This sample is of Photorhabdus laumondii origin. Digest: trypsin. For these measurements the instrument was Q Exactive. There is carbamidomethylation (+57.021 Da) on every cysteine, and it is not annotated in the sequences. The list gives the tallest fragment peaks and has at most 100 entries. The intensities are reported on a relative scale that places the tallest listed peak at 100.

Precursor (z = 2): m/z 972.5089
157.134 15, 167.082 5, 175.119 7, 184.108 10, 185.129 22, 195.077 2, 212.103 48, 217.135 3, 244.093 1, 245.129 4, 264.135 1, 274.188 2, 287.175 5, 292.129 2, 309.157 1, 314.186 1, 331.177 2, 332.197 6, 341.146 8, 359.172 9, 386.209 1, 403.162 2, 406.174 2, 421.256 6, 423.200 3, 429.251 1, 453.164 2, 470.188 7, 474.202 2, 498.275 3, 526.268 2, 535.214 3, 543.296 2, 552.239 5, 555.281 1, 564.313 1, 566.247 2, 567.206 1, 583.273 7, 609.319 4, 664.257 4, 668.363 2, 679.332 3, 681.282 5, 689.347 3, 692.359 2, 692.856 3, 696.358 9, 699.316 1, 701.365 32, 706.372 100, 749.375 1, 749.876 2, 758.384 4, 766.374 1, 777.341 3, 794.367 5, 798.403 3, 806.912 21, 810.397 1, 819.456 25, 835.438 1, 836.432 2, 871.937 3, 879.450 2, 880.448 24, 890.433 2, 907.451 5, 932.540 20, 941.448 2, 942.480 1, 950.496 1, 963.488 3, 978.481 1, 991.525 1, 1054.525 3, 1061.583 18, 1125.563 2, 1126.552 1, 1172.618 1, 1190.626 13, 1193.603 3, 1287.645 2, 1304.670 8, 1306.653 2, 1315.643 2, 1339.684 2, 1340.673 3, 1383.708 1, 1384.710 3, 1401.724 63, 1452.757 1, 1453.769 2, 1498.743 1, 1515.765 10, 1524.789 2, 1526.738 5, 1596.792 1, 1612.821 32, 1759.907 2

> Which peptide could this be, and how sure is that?
AIFPNPNEELLPGMFVR
Match confidence: 99%
Next best: none close

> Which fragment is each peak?
157.13 = a(2), 175.12 = y(1), 184.11 = int(PN-28), 185.13 = b(2), 212.10 = int(PN), 217.14 = int(FP-28), 244.09 = int(NE), 245.13 = int(FP), 274.19 = y(2), 309.16 = int(PNP), 314.19 = b(3)-18, 332.20 = b(3), 341.15 = int(PNE), 359.17 = int(FPN), 421.26 = y(3), 423.20 = int(PNPN), 429.25 = b(4), 470.19 = int(PNEE), 526.27 = b(5)-17, 543.30 = b(5), 552.24 = int(PNPNE), 583.27 = int(PNEEL), 609.32 = y(5), 681.28 = int(PNPNEE), 689.35 = y(6)-17, 692.36 = y(12)-18^2, 692.86 = y(12)-17^2, 696.36 = int(PNEELL), 701.37 = y(12)^2, 706.37 = y(6), 749.38 = y(13)-18^2, 749.88 = y(13)-17^2, 758.38 = y(13)^2, 798.40 = y(14)-17^2, 806.91 = y(14)^2, 819.46 = y(7), 871.94 = y(15)-17^2, 880.45 = y(15)^2, 932.54 = y(8), 1061.58 = y(9), 1125.56 = b(10), 1126.55 = b(10)+i, 1172.62 = y(10)-18, 1190.63 = y(10), 1287.65 = y(11)-17, 1304.67 = y(11), 1383.71 = y(12)-18, 1401.72 = y(12), 1498.74 = y(13)-17, 1515.77 = y(13), 1612.82 = y(14)

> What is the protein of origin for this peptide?
Efflux RND transporter periplasmic adaptor subunit (GPY51_11165, A0A6L9JMP3), residues 280 to 296.

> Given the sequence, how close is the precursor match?
That is an error of +3.0 ppm, since the calculated m/z is 972.5060.